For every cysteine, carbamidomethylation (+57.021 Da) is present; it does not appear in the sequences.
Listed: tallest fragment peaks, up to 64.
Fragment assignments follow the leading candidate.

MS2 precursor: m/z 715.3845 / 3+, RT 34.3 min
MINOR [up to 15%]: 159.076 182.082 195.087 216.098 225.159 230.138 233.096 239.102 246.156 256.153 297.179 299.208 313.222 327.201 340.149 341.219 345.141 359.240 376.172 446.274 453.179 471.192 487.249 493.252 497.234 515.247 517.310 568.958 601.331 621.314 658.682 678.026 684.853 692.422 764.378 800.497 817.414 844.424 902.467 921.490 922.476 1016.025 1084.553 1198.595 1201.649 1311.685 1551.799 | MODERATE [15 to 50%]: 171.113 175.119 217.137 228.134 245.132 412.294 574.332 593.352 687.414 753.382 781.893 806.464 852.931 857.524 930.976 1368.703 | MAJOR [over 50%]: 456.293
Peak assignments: 175.119 -> y1+, 246.156 -> y2+, 359.240 -> y3+, 456.293 -> y4+, 593.352 -> y5+, 297.179 -> y5++, 692.422 -> y6+, 806.464 -> y7+, 921.490 -> y8+, 1084.553 -> y9+, 1198.595 -> y10+, 1311.685 -> y11+, 1368.703 -> y12+, 684.853 -> y12++, 753.382 -> y13++, 781.893 -> y14++, 817.414 -> y15++, 852.931 -> y16++, 902.467 -> y17++, 930.976 -> y18++, 658.682 -> y19+++, 1016.025 -> y20++, 171.113 -> b2+, 341.219 -> b4+, 1551.799 -> b16+, 844.424 -> y16-NH3++, 313.222 -> a4+, 195.087 -> int. GH, 228.134 -> int. LN, 327.201 -> int. GLGV
Candidate: LGLGVAAGHGLNYDNVHPIAR
Confidence: almost certain, 99%
Alternatives: n/a
PTMs: none
Chemical formula: C95H150N30O27
Monoisotopic mass: 2143.1287 Da
Intensity explained: 56%
Species: Myxococcus xanthus
Order not shown by the fragments: none

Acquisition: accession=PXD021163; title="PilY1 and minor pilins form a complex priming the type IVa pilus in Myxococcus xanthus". The sample originates from Myxococcus xanthus DK 1622. Recorded for this sample: strain: DK1622 derivative. Proteolysis was carried out with trypsin. Instrument for these spectra: Q Exactive.